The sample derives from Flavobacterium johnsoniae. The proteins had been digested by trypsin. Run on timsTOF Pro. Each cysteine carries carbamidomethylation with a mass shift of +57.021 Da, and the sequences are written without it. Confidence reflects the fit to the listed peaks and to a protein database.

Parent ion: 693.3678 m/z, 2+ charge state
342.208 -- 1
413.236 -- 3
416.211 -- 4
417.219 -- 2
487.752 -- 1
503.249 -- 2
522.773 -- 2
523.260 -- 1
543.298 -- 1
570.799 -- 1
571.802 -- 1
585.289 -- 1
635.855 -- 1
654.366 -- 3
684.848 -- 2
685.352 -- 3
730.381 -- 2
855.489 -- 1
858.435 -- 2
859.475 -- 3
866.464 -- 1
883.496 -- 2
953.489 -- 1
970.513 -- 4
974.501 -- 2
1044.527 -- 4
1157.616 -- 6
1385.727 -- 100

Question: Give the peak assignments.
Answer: 416.211 [y4]; 503.249 [y5 +S]; 730.381 [y7 +NI]; 1044.527 [y10 +ADK]; 522.773 [y10^2]; 1157.616 [y11 +L]; 635.855 [y12^2 +I]; 342.208 [b3 +DIL]; 413.236 [b4 +A]; 883.496 [b8]; 970.513 [b9 +S]; 570.799 [y11-NH3^2]; 866.464 [b8-NH3]; 953.489 [b9-NH3]; 684.848 [parent-NH3^2]; 1385.727 [parent]

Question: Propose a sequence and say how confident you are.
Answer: DILADKNISPDGK (prob. 0.99)

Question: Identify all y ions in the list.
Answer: y4, y5, y7, y10, y11 and y12.